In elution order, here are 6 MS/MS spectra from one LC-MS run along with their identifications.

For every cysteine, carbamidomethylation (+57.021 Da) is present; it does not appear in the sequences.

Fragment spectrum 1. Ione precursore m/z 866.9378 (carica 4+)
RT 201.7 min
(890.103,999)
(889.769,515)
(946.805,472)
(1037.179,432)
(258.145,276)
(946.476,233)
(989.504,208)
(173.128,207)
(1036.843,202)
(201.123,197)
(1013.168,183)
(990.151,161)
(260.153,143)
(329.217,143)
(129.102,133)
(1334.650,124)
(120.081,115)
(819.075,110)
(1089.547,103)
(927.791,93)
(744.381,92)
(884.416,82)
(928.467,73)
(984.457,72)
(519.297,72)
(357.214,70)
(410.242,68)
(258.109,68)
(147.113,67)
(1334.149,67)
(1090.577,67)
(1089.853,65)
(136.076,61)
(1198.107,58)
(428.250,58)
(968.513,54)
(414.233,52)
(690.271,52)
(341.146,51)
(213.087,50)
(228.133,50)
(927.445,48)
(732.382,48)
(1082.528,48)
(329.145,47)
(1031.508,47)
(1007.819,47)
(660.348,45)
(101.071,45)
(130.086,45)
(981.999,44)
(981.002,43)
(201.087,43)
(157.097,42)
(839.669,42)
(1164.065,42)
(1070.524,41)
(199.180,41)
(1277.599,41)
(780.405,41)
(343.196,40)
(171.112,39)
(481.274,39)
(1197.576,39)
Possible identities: {"SLGVAAEGLPDQYADGEAARVWQLYIGDTRSR": 0.90}
Formula: C151H234N44O50 | Share of listed intensity explained: 71% | Residues whose order the peaks leave open: S1-L2, A6-E7, G8-L9, P10-D11, Y13-D15, G16-D28, T29-R32
Marked peaks:
(890.103,999) (y23+++ M+1)
(889.769,515) (y23+++)
(946.805,472) (y25+++ M+1)
(1037.179,432) (y28+++ M+1)
(258.145,276) (b3)
(946.476,233) (y25+++)
(989.504,208) (y17++)
(173.128,207) (a2)
(1036.843,202) (y28+++)
(201.123,197) (b2)
(1013.168,183) (y27+++)
(990.151,161) (?)
(260.153,143) (y4++)
(329.217,143) (a4)
(129.102,133) (?)
(1334.650,124) (y23++ M+1)
(120.081,115) (?)
(819.075,110) (y21+++)
(1089.547,103) (?)
(927.791,93) (?)
(744.381,92) (?)
(884.416,82) (?)
(928.467,73) (?)
(984.457,72) (?)
(519.297,72) (y4)
(357.214,70) (b4)
(410.242,68) (b5-H2O)
(258.109,68) (internal AEG)
(147.113,67) (?)
(1334.149,67) (y23++)
(1090.577,67) (?)
(1089.853,65) (?)
(136.076,61) (immonium Y)
(1198.107,58) (?)
(428.250,58) (b5)
(968.513,54) (?)
(414.233,52) (?)
(690.271,52) (internal PDQYAD)
(341.146,51) (internal PDQ)
(213.087,50) (?)
(228.133,50) (internal GVA)
(927.445,48) (?)
(732.382,48) (?)
(1082.528,48) (?)
(329.145,47) (internal AAEG)
(1031.508,47) (?)
(1007.819,47) (?)
(660.348,45) (?)
(101.071,45) (immonium Q)
(130.086,45) (?)
(981.999,44) (?)
(981.002,43) (y17-NH3++)
(201.087,43) (?)
(157.097,42) (?)
(839.669,42) (?)
(1164.065,42) (y20++)
(1070.524,41) (?)
(199.180,41) (?)
(1277.599,41) (?)
(780.405,41) (?)
(343.196,40) (?)
(171.112,39) (?)
(481.274,39) (b6-H2O)
(1197.576,39) (?)

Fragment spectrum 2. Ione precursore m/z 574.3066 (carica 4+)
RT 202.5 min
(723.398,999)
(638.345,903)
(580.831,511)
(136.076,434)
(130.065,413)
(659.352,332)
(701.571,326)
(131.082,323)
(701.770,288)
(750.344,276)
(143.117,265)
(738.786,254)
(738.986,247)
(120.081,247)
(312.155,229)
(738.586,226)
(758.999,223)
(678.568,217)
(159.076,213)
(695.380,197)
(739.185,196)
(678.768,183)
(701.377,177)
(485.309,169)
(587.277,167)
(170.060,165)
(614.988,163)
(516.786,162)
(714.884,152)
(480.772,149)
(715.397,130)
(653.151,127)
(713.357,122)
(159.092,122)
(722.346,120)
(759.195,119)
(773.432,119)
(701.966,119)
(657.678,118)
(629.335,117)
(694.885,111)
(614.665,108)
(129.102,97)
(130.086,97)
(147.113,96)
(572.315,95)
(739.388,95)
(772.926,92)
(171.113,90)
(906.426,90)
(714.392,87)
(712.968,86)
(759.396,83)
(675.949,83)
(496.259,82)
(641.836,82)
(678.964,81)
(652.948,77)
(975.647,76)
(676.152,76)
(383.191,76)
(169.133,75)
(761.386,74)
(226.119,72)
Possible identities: {"APVDFGYVGIDSILEQMRRK": 0.90}
Formula: C102H164N28O30S | Share of listed intensity explained: 48% | Residues whose order the peaks leave open: A1-D4, F5-G6, S12-I13, L14-R19
Marked peaks:
(723.398,999) (y12++)
(638.345,903) (y10++)
(580.831,511) (y9++)
(136.076,434) (immonium Y)
(130.065,413) (?)
(659.352,332) (?)
(701.571,326) (?)
(131.082,323) (?)
(701.770,288) (?)
(750.344,276) (b7)
(143.117,265) (internal GI-CO)
(738.786,254) (?)
(738.986,247) (?)
(120.081,247) (immonium F)
(312.155,229) (internal PVD)
(738.586,226) (?)
(758.999,223) (?)
(678.568,217) (?)
(159.076,213) (?)
(695.380,197) (?)
(739.185,196) (?)
(678.768,183) (?)
(701.377,177) (y5-NH3)
(485.309,169) (?)
(587.277,167) (b6)
(170.060,165) (?)
(614.988,163) (?)
(516.786,162) (?)
(714.884,152) (y12-NH3++)
(480.772,149) (y7++)
(715.397,130) (?)
(653.151,127) (?)
(713.357,122) (?)
(159.092,122) (?)
(722.346,120) (a7)
(759.195,119) (?)
(773.432,119) (y13++ M+1)
(701.966,119) (?)
(657.678,118) (?)
(629.335,117) (y10-H2O++)
(694.885,111) (y11++)
(614.665,108) (?)
(129.102,97) (y1-H2O)
(130.086,97) (y1-NH3)
(147.113,96) (y1)
(572.315,95) (y9-NH3++)
(739.388,95) (?)
(772.926,92) (y13++)
(171.113,90) (internal GI)
(906.426,90) (b9)
(714.392,87) (y12-H2O++)
(712.968,86) (?)
(759.396,83) (?)
(675.949,83) (?)
(496.259,82) (?)
(641.836,82) (?)
(678.964,81) (?)
(652.948,77) (?)
(975.647,76) (?)
(676.152,76) (?)
(383.191,76) (b4)
(169.133,75) (?)
(761.386,74) (?)
(226.119,72) (?)

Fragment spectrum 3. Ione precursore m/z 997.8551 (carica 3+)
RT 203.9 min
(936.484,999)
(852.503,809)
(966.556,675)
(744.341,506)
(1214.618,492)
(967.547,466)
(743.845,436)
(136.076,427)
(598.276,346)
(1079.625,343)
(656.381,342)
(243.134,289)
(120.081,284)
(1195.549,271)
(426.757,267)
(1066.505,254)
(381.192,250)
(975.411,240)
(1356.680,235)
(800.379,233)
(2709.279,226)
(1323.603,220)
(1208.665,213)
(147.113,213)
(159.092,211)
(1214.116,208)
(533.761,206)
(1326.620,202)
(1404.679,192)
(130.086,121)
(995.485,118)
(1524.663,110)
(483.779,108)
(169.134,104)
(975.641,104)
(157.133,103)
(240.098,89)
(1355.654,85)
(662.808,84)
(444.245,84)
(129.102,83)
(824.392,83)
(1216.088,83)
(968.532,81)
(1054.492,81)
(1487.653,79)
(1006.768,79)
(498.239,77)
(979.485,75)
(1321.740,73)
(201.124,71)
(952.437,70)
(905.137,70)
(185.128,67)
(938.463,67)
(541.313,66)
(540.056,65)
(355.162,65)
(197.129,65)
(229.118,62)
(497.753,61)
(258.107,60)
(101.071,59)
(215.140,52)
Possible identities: {"ALPPWPQFNQAEQYLEINPVPRAGQK": 0.90}
Formula: C138H207N37O38 | Share of listed intensity explained: 42% | Residues whose order the peaks leave open: A1-L2, P3-W5, P6-Y14, P19-V20, P21-Q25
Marked peaks:
(936.484,999) (?)
(852.503,809) (y8)
(966.556,675) (y9)
(744.341,506) (?)
(1214.618,492) (y21++ M+1)
(967.547,466) (?)
(743.845,436) (?)
(136.076,427) (immonium Y)
(598.276,346) (?)
(1079.625,343) (y10)
(656.381,342) (y6)
(243.134,289) (?)
(120.081,284) (immonium F)
(1195.549,271) (?)
(426.757,267) (y8++)
(1066.505,254) (?)
(381.192,250) (internal PPW)
(975.411,240) (?)
(1356.680,235) (?)
(800.379,233) (?)
(2709.279,226) (?)
(1323.603,220) (?)
(1208.665,213) (y11)
(147.113,213) (y1)
(159.092,211) (immonium W)
(1214.116,208) (y21++)
(533.761,206) (?)
(1326.620,202) (?)
(1404.679,192) (?)
(130.086,121) (y1-NH3)
(995.485,118) (?)
(1524.663,110) (?)
(483.779,108) (y9++)
(169.134,104) (?)
(975.641,104) (?)
(157.133,103) (a2)
(240.098,89) (?)
(1355.654,85) (?)
(662.808,84) (?)
(444.245,84) (?)
(129.102,83) (y1-H2O)
(824.392,83) (?)
(1216.088,83) (?)
(968.532,81) (?)
(1054.492,81) (?)
(1487.653,79) (?)
(1006.768,79) (?)
(498.239,77) (?)
(979.485,75) (?)
(1321.740,73) (y12)
(201.124,71) (?)
(952.437,70) (?)
(905.137,70) (?)
(185.128,67) (b2)
(938.463,67) (?)
(541.313,66) (?)
(540.056,65) (?)
(355.162,65) (?)
(197.129,65) (?)
(229.118,62) (?)
(497.753,61) (?)
(258.107,60) (?)
(101.071,59) (immonium Q)
(215.140,52) (?)

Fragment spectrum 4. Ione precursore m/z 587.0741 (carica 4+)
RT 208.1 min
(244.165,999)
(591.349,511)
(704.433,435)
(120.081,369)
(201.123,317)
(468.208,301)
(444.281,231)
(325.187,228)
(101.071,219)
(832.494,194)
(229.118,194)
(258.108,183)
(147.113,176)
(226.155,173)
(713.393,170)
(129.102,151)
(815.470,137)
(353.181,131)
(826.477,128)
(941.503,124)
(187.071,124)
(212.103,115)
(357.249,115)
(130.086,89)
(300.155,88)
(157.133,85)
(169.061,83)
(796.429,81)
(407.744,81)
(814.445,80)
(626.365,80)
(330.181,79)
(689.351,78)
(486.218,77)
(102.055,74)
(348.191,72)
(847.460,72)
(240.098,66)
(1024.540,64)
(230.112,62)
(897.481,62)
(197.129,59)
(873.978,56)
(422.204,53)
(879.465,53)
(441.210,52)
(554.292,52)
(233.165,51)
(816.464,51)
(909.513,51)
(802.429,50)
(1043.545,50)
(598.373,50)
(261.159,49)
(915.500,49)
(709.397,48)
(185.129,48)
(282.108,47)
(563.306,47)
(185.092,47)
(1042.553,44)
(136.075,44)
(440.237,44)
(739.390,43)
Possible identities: {"EGALDLSGLRAIDTTQLFSLPK": 0.99}
Formula: C104H173N27O34 | Share of listed intensity explained: 73% | Residues whose order the peaks leave open: E1-G2, L4-D5, L6-T15
Marked peaks:
(244.165,999) (y2)
(591.349,511) (y5)
(704.433,435) (y6)
(120.081,369) (immonium F)
(201.123,317) (internal LS)
(468.208,301) (b5-H2O)
(444.281,231) (y4)
(325.187,228) (?)
(101.071,219) (immonium Q)
(832.494,194) (y7)
(229.118,194) (internal LD)
(258.108,183) (b3)
(147.113,176) (y1)
(226.155,173) (y2-H2O)
(713.393,170) (?)
(129.102,151) (y1-H2O)
(815.470,137) (y7-NH3)
(353.181,131) (b4-H2O)
(826.477,128) (?)
(941.503,124) (?)
(187.071,124) (b2)
(212.103,115) (?)
(357.249,115) (y3)
(130.086,89) (y1-NH3)
(300.155,88) (internal ALD)
(157.133,85) (internal AL-CO)
(169.061,83) (b2-H2O)
(796.429,81) (?)
(407.744,81) (y7-H2O++)
(814.445,80) (?)
(626.365,80) (?)
(330.181,79) (internal LFS-H2O)
(689.351,78) (?)
(486.218,77) (b5)
(102.055,74) (a1)
(348.191,72) (internal LFS)
(847.460,72) (?)
(240.098,66) (b3-H2O)
(1024.540,64) (?)
(230.112,62) (a3)
(897.481,62) (?)
(197.129,59) (?)
(873.978,56) (?)
(422.204,53) (?)
(879.465,53) (?)
(441.210,52) (?)
(554.292,52) (?)
(233.165,51) (internal LF-CO)
(816.464,51) (?)
(909.513,51) (?)
(802.429,50) (?)
(1043.545,50) (?)
(598.373,50) (?)
(261.159,49) (internal LF)
(915.500,49) (?)
(709.397,48) (?)
(185.129,48) (internal AL)
(282.108,47) (?)
(563.306,47) (?)
(185.092,47) (?)
(1042.553,44) (b20-H2O++)
(136.075,44) (?)
(440.237,44) (?)
(739.390,43) (?)

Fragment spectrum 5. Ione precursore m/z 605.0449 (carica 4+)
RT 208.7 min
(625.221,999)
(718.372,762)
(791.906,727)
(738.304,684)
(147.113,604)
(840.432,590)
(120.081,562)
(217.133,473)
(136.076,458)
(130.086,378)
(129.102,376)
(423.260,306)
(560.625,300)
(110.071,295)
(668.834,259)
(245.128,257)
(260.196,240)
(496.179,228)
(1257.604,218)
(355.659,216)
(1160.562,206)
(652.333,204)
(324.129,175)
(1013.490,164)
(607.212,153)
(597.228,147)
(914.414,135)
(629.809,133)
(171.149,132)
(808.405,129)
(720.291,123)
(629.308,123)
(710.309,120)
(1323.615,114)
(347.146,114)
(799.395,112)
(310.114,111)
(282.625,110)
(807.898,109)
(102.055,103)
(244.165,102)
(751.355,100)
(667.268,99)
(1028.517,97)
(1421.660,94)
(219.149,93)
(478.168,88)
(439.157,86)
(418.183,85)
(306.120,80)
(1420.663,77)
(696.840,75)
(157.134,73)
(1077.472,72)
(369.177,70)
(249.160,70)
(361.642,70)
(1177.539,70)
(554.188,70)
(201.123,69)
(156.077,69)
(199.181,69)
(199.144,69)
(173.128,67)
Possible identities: {"ADHGDELPFVFRSFFGGN[Deamidated]YIK": 0.99}
Formula: C114H157N27O32 | Share of listed intensity explained: 74% | Residues whose order the peaks leave open: A1-H3, G4-D5, F11-F14, G16-N18
Marked peaks:
(625.221,999) (b6)
(718.372,762) (y12++)
(791.906,727) (y13++)
(738.304,684) (b7)
(147.113,604) (y1)
(840.432,590) (y14++)
(120.081,562) (immonium F)
(217.133,473) (internal PF-CO)
(136.076,458) (immonium Y)
(130.086,378) (y1-NH3)
(129.102,376) (y1-H2O)
(423.260,306) (y3)
(560.625,300) (y14+++)
(110.071,295) (immonium H)
(668.834,259) (y11++)
(245.128,257) (internal PF)
(260.196,240) (y2)
(496.179,228) (b5)
(1257.604,218) (?)
(355.659,216) (?)
(1160.562,206) (?)
(652.333,204) (y6)
(324.129,175) (b3)
(1013.490,164) (?)
(607.212,153) (b6-H2O)
(597.228,147) (a6)
(914.414,135) (?)
(629.809,133) (?)
(171.149,132) (?)
(808.405,129) (?)
(720.291,123) (b7-H2O)
(629.308,123) (?)
(710.309,120) (a7)
(1323.615,114) (?)
(347.146,114) (?)
(799.395,112) (y7)
(310.114,111) (internal DHG)
(282.625,110) (?)
(807.898,109) (?)
(102.055,103) (immonium E)
(244.165,102) (?)
(751.355,100) (?)
(667.268,99) (?)
(1028.517,97) (?)
(1421.660,94) (?)
(219.149,93) (?)
(478.168,88) (b5-H2O)
(439.157,86) (internal HGDE)
(418.183,85) (b8++)
(306.120,80) (b3-H2O)
(1420.663,77) (?)
(696.840,75) (?)
(157.134,73) (?)
(1077.472,72) (?)
(369.177,70) (?)
(249.160,70) (?)
(361.642,70) (?)
(1177.539,70) (?)
(554.188,70) (?)
(201.123,69) (?)
(156.077,69) (?)
(199.181,69) (?)
(199.144,69) (?)
(173.128,67) (?)

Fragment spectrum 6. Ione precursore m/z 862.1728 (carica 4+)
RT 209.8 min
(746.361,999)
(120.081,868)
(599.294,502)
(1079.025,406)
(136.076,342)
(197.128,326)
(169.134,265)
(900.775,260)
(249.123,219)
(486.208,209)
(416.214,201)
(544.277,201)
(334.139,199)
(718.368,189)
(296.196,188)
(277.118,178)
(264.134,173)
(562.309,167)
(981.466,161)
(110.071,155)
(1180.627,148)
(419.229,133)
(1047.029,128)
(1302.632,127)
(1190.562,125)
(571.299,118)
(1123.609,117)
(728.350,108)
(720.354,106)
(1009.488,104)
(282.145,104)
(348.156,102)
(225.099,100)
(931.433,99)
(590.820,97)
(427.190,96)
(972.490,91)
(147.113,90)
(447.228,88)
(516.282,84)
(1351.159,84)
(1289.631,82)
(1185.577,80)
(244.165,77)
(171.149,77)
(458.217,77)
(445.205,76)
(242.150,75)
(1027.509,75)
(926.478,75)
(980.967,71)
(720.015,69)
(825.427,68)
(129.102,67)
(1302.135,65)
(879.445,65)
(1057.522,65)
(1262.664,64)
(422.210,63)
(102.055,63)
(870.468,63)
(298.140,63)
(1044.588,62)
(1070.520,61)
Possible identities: {"HSGGFIFPPSYVPVVMSELTDQMTFM[Oxidation]ERVK": 0.99}
Formula: C156H237N37O45S3 | Share of listed intensity explained: 77% | Residues whose order the peaks leave open: H1-S2, G3-F5, P9-S10, P13-V14, M16-D21, F25-V29
Marked peaks:
(746.361,999) (b7)
(120.081,868) (immonium F)
(599.294,502) (b6)
(1079.025,406) (y18++)
(136.076,342) (immonium Y)
(197.128,326) (internal VP)
(169.134,265) (internal VP-CO)
(900.775,260) (y23+++)
(249.123,219) (internal TF)
(486.208,209) (b5)
(416.214,201) (?)
(544.277,201) (internal PPSYV)
(334.139,199) (?)
(718.368,189) (a7)
(296.196,188) (internal VPV)
(277.118,178) (?)
(264.134,173) (internal PPS-H2O)
(562.309,167) (?)
(981.466,161) (y16++ M+1)
(110.071,155) (immonium H)
(1180.627,148) (?)
(419.229,133) (?)
(1047.029,128) (y18-CH4SO++)
(1302.632,127) (y22++ M+1)
(1190.562,125) (b11)
(571.299,118) (a6)
(1123.609,117) (?)
(728.350,108) (b7-H2O)
(720.354,106) (?)
(1009.488,104) (b10-H2O)
(282.145,104) (internal PPS)
(348.156,102) (internal PSY)
(225.099,100) (b2)
(931.433,99) (y15++)
(590.820,97) (?)
(427.190,96) (?)
(972.490,91) (?)
(147.113,90) (y1)
(447.228,88) (internal PSYV)
(516.282,84) (?)
(1351.159,84) (?)
(1289.631,82) (b12)
(1185.577,80) (y9)
(244.165,77) (?)
(171.149,77) (?)
(458.217,77) (a5)
(445.205,76) (internal PPSY)
(242.150,75) (?)
(1027.509,75) (b10)
(926.478,75) (y7)
(980.967,71) (y16++)
(720.015,69) (?)
(825.427,68) (y6)
(129.102,67) (y1-H2O)
(1302.135,65) (y22++)
(879.445,65) (?)
(1057.522,65) (y8)
(1262.664,64) (?)
(422.210,63) (b8++)
(102.055,63) (immonium E)
(870.468,63) (?)
(298.140,63) (?)
(1044.588,62) (?)
(1070.520,61) (y18-NH3++)

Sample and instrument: The sample derives from Homo sapiens. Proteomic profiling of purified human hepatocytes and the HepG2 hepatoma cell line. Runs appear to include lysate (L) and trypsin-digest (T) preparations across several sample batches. Sample conditions: method: Q Exactive, LC-MS/MS. The sample was digested using trypsin. The fragmentation method was HCD.